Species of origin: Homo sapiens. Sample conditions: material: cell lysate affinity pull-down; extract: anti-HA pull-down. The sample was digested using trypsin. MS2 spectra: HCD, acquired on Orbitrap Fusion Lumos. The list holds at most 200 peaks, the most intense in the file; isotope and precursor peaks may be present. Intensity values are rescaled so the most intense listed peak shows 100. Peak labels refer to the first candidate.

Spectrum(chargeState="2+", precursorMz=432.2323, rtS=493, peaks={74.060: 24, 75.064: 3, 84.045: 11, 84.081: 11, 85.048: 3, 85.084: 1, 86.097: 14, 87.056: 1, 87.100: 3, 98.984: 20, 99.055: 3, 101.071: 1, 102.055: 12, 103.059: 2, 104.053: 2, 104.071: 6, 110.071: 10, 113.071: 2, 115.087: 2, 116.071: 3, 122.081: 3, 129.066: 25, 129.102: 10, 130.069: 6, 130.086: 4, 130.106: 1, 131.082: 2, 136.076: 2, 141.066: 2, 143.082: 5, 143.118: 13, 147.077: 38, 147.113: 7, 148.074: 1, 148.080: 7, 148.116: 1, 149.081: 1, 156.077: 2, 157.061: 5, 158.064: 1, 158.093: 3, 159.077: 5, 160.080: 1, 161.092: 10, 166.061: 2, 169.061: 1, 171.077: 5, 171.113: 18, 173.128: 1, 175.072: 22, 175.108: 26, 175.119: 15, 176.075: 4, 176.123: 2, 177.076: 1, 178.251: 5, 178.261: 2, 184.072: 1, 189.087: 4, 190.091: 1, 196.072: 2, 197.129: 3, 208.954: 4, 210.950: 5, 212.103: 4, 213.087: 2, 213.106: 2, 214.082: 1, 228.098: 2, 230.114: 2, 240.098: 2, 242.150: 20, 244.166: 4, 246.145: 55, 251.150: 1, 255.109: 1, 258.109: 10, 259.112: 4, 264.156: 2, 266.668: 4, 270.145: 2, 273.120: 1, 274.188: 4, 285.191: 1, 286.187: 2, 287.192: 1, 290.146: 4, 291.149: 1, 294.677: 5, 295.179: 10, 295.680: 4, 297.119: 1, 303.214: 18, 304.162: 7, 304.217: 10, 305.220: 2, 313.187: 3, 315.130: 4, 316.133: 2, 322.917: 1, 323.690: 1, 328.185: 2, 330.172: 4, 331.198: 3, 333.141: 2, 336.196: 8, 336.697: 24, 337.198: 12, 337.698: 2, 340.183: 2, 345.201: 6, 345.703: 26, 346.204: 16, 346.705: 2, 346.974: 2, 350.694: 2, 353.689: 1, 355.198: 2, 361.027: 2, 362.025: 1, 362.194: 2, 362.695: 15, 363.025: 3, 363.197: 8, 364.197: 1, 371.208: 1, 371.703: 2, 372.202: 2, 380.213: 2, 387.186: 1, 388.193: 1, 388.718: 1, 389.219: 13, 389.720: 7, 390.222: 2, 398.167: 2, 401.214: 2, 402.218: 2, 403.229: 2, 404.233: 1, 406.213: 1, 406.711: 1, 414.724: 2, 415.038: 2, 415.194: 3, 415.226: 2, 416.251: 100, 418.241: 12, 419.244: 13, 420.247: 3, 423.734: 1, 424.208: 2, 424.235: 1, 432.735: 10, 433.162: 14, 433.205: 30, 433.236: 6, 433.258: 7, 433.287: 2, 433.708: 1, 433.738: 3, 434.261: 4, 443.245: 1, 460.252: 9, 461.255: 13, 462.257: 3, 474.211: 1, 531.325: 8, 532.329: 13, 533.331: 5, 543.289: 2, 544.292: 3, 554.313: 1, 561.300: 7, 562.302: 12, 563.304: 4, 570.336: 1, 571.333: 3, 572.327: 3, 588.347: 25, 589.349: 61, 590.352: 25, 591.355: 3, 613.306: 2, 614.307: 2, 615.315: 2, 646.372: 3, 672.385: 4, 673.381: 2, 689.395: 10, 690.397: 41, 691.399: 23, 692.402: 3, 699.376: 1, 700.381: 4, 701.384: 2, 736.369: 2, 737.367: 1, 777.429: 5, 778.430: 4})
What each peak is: y1 (147.113), y2 (303.214), y3 (418.241), y4 (531.325), y5 (588.347), y5++ (294.677), y6 (689.395), y6++ (345.201), y7++ (388.718), b2 (175.072), b4 (333.141), y1-H2O (129.102), y1-NH3 (130.086), y2-NH3 (286.187), y3-NH3 (401.214), y5-H2O (570.336), y6-H2O++ (336.196), b2-H2O (157.061), b3-H2O (258.109), b4-H2O (315.130), a2 (147.077), imm. T (74.060), imm. K-NH3 (84.081), imm. L/I (86.097), imm. T M+1 (75.064), imm. K-NH3 M+1 (85.084), imm. L/I M+1 (87.100), y1-H2O M+1 (130.106), a2 M+1 (148.080), y1 M+1 (148.116), b2-H2O M+1 (158.064), b2 M+1 (176.075), b2 M+2 (177.076), b3-H2O M+1 (259.112), b4-H2O M+1 (316.133)
Suggested sequence: SSTGIDRK - 99%
Modified residues: none; Elemental formula: C34H62N12O14; Calculated monoisotopic mass: 862.4508 Da; Mass error: -0.9 ppm; Matched intensity: 21%; Backbone bonds with an ion: 7 of 7; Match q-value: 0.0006; Cleavage: one end was not made by the enzyme; Order not shown by the fragments: none